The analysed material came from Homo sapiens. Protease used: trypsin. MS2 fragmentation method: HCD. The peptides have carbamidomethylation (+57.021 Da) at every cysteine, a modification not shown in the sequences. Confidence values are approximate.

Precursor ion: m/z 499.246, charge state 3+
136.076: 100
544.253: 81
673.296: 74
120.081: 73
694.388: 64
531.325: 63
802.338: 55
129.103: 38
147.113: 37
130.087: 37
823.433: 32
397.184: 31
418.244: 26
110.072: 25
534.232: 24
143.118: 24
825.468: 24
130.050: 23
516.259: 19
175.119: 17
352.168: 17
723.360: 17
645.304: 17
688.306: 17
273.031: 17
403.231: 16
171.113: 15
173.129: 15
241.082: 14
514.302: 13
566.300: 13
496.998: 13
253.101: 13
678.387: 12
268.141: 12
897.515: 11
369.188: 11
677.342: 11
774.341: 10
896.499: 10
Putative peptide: (pyro)-QREFEEYIRDK, probability 0.99
Mods: cyclisation to pyroglutamate on the N-terminus
Formula: C66H98N18O22
Matched intensity: 69%
Backbone bonds with an ion: 8 of 10
Protein match: Transcription elongation regulator 1 (TCERG1, O14776)
Measured neutral mass: 1494.716 Da
Order not shown by the fragments: Q1-R2, R9-D10
Assigned peaks:
120.081: immonium F
129.103: y1-H2O+
130.087: y1-NH3+
136.076: immonium Y
147.113: y1+
268.141: b2+
369.188: a3+
397.184: b3+
418.244: y3+
514.302: y4-NH3+
516.259: a4+
531.325: y4+
544.253: b4+
645.304: a5+
673.296: b5+
694.388: y5+
774.341: a6+
802.338: b6+
823.433: y6+